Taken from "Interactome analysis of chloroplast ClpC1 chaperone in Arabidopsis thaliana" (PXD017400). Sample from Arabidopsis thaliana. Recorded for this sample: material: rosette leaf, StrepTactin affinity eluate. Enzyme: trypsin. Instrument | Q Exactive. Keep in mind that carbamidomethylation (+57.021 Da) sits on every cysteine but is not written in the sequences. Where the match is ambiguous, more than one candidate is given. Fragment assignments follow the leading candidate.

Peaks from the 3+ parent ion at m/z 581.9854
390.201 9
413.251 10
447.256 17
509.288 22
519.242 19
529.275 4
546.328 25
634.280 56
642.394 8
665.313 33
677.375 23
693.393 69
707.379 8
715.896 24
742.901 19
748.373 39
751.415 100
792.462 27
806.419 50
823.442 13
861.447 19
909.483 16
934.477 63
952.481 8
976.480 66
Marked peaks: 447.256 = y(4), 546.328 = y(5) +V, 693.393 = y(6) +F, 792.462 = y(7) +V, 715.896 = y(13)++, 751.415 = y(14)++ +A, 952.481 = b(9), 707.379 = y(13)-NH3++, 742.901 = y(14)-NH3++, 509.288 = b(5)-H2O, 677.375 = b(7)-H2O, 806.419 = b(8)-H2O, 934.477 = b(9)-H2O
Best candidate: ELAGRPAEQVFVNSVK
Match confidence: probable, 90%
PTMs: none
Molecular formula: C77H126N22O24
Matched intensity: 61%